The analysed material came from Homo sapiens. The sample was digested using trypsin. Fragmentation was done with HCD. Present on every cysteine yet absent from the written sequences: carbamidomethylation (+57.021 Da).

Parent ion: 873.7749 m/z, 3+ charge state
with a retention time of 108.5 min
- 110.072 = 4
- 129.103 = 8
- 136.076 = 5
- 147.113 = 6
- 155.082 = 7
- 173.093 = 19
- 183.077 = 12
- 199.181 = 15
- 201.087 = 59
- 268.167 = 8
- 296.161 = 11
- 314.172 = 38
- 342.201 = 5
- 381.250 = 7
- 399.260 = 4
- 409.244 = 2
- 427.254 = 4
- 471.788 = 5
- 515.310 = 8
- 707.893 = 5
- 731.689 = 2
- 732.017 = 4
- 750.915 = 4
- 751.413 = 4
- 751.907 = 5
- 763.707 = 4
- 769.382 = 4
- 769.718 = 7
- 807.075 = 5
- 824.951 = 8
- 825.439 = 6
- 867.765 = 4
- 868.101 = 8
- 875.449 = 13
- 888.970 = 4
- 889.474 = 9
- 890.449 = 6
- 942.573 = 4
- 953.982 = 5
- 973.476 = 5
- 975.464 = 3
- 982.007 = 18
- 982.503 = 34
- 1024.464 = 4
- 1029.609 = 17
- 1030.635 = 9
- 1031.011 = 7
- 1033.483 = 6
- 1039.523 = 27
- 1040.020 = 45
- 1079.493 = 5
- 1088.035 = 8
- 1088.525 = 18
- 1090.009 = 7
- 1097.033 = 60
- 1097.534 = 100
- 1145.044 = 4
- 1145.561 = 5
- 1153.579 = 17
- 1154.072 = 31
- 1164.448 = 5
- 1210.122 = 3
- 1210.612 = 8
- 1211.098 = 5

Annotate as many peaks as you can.
y1 +K at 147.113 | y8 at 942.573 | y8^2 at 471.788 | y9 +S at 1029.609 | y9^2 at 515.310 | y13^2 at 707.893 | y14^2 +S at 751.413 | y15^2 +F at 824.951 | y16^2 +E at 889.474 | y17^2 +E at 953.982 | y18^2 +G at 982.503 | y19^2 +N at 1039.523 | y20^2 +D at 1097.033 | y21^2 +I at 1153.579 | y21^3 at 769.382 | y22^2 +L at 1210.122 | y22^3 at 807.075 | b2 +EA at 201.087 | b3 +L at 314.172 | b4 +I at 427.254 | y1-18 at 129.103 | y18-18^2 at 973.476 | y19-17^2 at 1031.011 | y20-18^2 at 1088.035 | y20-17^2 at 1088.525 | y21-17^2 at 1145.044 | b2-18 at 183.077 | b3-18 at 296.161 | b4-18 at 409.244 | a2 at 173.093 | a4 at 399.260 | prec-18^3 at 867.765 | prec-17^3 at 868.101 | int. LID at 342.201 | y21^3 M+1 at 769.718 | y19^2 M+1 at 1040.020 | y20^2 M+1 at 1097.534 | y21^2 M+1 at 1154.072

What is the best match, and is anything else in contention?
#1 EALIDNGEEFSGRGN(+0.98)SPISQRITK (confident)